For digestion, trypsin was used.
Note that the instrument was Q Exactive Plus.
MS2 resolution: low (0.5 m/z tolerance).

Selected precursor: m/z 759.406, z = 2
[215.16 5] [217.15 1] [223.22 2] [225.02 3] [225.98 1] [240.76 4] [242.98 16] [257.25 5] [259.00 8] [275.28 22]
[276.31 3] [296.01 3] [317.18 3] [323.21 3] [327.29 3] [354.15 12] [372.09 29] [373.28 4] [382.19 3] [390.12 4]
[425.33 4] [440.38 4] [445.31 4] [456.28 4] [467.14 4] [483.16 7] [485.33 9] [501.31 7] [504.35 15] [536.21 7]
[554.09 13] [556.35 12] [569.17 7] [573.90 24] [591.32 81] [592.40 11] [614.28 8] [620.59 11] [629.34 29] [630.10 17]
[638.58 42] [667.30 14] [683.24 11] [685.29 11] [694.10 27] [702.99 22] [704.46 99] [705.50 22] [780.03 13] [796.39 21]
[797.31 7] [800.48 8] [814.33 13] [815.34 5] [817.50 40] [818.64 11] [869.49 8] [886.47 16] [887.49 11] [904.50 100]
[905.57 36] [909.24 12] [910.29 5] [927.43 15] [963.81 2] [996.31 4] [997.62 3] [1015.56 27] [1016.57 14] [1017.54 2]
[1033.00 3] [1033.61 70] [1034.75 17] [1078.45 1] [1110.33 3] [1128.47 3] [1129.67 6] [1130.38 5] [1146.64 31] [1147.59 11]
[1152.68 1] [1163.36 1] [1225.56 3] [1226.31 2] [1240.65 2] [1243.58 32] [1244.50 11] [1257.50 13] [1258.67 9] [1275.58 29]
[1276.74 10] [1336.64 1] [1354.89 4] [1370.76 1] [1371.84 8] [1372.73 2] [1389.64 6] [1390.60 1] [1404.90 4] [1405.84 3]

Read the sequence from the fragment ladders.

Precursor m/z 759.406, charge 2+, neutral mass 1516.797 Da.

The y ladder begins at 19.018 (water plus a proton) and is read from the C-terminus:
y2 275.28: +256.26 = a mass that would fit K/Q + K/Q
y3 390.12: +114.84 = D
y4 504.35: +114.23 = N
y5 591.32: +86.97 = S
y6 704.46: +113.14 = L/I
y7 817.50: +113.04 = L/I
y8 904.50: +87.00 = S
y9 1033.61: +129.11 = E
y10 1146.64: +113.03 = L/I
y11 1275.58: +128.94 = E
y12 1404.90: +129.32 = E
Whole peptide (MH+) minus the last y ion: 112.90 = L/I

The b series goes from the N-terminus, and its starting value is a proton (1.007):
b2 242.98: +241.97 = a mass that would fit E + L/I, or K/Q + N
b3 372.09: +129.11 = E
b4 485.33: +113.24 = L/I
b5 614.28: +128.95 = E
b7 814.33: +200.05 = a mass that would fit A + E, or L/I + S, or T + V
b8 927.43: +113.10 = L/I
b? 1243.58: +316.15 = a mass that would fit C(+57.02) + R
b? 1371.84: +128.26 = K/Q
From the end of the b ladder to the whole peptide (MH+, less water): 127.95 = K/Q

The spectrum is assigned to IEELESILSNDKK, calculated mass 1516.798 Da. Caveat: nothing in these steps tells L from I or K from Q.

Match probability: 99%
Identified fragments: 904.50: y8, 704.46: y6, 591.32: y5, 1033.61: y9, 638.58: y11 2+, 817.50: y7, 905.57: y8 isotope, 1243.58: b11, 1146.64: y10, 372.09: b3, 1275.58: y11, 1015.56: y9-H2O, 573.90: y10 2+, 275.28: y2, 705.50: y6 isotope, 702.99: y12 2+, 796.39: b7-H2O, 1034.75: y9 isotope, 886.47: y8-H2O, 242.98: b2, 927.43: b8, 504.35: y4, 1016.57: y9-H2O isotope, 814.33: b7, 354.15: b3-H2O, 683.24: b6-H2O, 1147.59: y10 isotope, 1244.50: b11 isotope, 592.40: y5 isotope, 818.64: y7 isotope, 887.49: y8-H2O isotope, 1276.74: y11 isotope, 485.33: b4, 800.48: y7-NH3, 1371.84: b12, 614.28: b5, 797.31: b7-H2O isotope, 1129.67: y10-NH3, 215.16: a2, 815.34: b7 isotope, 257.25: y2-H2O, 1404.90: y12, 390.12: y3, 467.14: b4-H2O, 1405.84: y12 isotope, 1225.56: b11-H2O, 225.02: b2-H2O, 1372.73: b12 isotope